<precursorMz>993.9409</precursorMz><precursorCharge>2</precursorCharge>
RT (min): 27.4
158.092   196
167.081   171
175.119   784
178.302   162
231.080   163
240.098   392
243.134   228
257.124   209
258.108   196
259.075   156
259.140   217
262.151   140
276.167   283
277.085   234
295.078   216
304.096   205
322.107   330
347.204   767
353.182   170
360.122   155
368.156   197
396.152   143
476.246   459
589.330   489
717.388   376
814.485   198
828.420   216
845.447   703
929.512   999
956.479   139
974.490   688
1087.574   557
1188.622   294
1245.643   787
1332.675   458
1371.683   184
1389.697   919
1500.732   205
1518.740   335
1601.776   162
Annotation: 175.119 -> y1 +R, 276.167 -> y2 +T, 347.204 -> y3 +A, 476.246 -> y4 +E, 589.330 -> y5 +L, 717.388 -> y6 +Q, 845.447 -> y7 +Q, 974.490 -> y8 +E, 1087.574 -> y9 +L, 1188.622 -> y10 +T, 1245.643 -> y11 +G, 1332.675 -> y12 +S, 1389.697 -> y13 +G, 1518.740 -> y14 +E, 322.107 -> b3 +SSM[Oxidation], 158.092 -> y1-NH3, 259.140 -> y2-NH3, 828.420 -> y7-NH3, 956.479 -> y8-H2O, 1371.683 -> y13-H2O, 1500.732 -> y14-H2O, 1601.776 -> y15-CH4SO, 258.108 -> b3-CH4SO, 304.096 -> b3-H2O, 243.134 -> LE internal, 257.124 -> QQ internal, 259.075 -> M[Oxidation]E-H2O internal, 277.085 -> M[Oxidation]E internal, 295.078 -> M[Oxidation]M[Oxidation] internal
Leading candidate: SSM[Oxidation]M[Oxidation]EGSGTLEQQLEATR
Estimated confidence: 99%
Precursor error: +0.1 ppm
Matched intensity: 79%
Bonds covered: 15 of 17
From protein: Spectrin alpha chain (O3P69_001268, A0AAW0UPI8)
Taxon: Scylla paramamosain
Observed mass: 1985.867 Da
Order not shown by the fragments: S1-M3

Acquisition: The biological source of the sample is Scylla paramamosain. Proteins were proteolysed with trypsin. Mass spectrometer Orbitrap Fusion Lumos, fragmentation HCD.